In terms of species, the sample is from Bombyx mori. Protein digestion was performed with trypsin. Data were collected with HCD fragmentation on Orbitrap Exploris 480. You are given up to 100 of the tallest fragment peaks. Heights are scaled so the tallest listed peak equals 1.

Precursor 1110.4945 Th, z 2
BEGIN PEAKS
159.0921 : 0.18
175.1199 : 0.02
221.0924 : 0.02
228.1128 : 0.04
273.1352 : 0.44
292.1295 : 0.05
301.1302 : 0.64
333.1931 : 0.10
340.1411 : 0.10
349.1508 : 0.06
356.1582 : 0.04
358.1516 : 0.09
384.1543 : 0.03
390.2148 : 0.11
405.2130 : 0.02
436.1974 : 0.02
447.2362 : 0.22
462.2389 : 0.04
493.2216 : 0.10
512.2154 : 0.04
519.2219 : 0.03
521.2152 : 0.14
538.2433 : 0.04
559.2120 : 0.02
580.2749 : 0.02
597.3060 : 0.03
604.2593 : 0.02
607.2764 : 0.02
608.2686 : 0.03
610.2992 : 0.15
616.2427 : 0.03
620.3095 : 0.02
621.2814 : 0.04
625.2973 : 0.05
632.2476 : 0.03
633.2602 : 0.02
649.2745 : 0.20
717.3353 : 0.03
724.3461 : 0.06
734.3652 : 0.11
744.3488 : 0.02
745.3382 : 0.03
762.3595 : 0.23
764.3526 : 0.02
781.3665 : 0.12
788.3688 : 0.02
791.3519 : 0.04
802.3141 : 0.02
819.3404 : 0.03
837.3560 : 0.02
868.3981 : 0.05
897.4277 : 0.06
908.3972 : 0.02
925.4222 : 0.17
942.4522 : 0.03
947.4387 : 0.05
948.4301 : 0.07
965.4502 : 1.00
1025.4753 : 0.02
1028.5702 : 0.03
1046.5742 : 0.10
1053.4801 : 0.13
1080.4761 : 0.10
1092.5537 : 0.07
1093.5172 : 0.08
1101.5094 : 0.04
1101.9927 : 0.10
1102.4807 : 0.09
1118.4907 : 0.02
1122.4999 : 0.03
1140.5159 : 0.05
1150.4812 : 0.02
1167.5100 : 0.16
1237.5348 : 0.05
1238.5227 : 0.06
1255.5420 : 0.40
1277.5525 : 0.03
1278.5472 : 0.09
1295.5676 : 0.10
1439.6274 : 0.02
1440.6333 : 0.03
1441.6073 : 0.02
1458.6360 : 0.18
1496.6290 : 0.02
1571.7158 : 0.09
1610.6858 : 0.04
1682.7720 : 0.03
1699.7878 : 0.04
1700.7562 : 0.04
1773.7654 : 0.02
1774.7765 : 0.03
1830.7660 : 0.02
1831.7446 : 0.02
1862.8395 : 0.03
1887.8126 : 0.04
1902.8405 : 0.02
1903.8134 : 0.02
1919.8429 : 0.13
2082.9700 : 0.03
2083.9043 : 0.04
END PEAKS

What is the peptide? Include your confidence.
HYGYQLYQSDPSGNYGGWK
How sure: almost certain, 99%

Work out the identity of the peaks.
mz,ion
159.0921,immonium W
221.0924,int. YG
273.1352,a2
292.1295,int. YQ
301.1302,b2
333.1931,y2
340.1411,b3-H2O
349.1508,int. GYQ
356.1582,int. PSGN
358.1516,b3
384.1543,int. YGY
390.2148,y3
405.2130,int. YQL
447.2362,y4
462.2389,int. GYQL
493.2216,a4
512.2154,int. YGYQ
519.2219,int. PSGNY
521.2152,b4
610.2992,y5
621.2814,a5
632.2476,b5-NH3
649.2745,b5
724.3461,y6
734.3652,a6
744.3488,b6-H2O
745.3382,b6-NH3
762.3595,b6
781.3665,y7
868.3981,y8
897.4277,a7
908.3972,b7-NH3
925.4222,b7
947.4387,y9-H2O
948.4301,y9-NH3
965.4502,y9
1053.4801,b8
1080.4761,y10
1101.9927,parent-NH3 2+
1122.4999,b9-H2O
1140.5159,b9
1150.4812,y11-NH3
1167.5100,y11
1237.5348,b10-H2O
1238.5227,b10-NH3
1255.5420,b10
1277.5525,y12-H2O
1278.5472,y12-NH3
1295.5676,y12
1439.6274,b12
1440.6333,y13-H2O
1441.6073,y13-NH3
1458.6360,y13
1571.7158,y14
1610.6858,b14
1699.7878,y15
1773.7654,b15
1774.7765,b15 isotope
1830.7660,b16
1862.8395,y16
1887.8126,b17
1902.8405,y17-NH3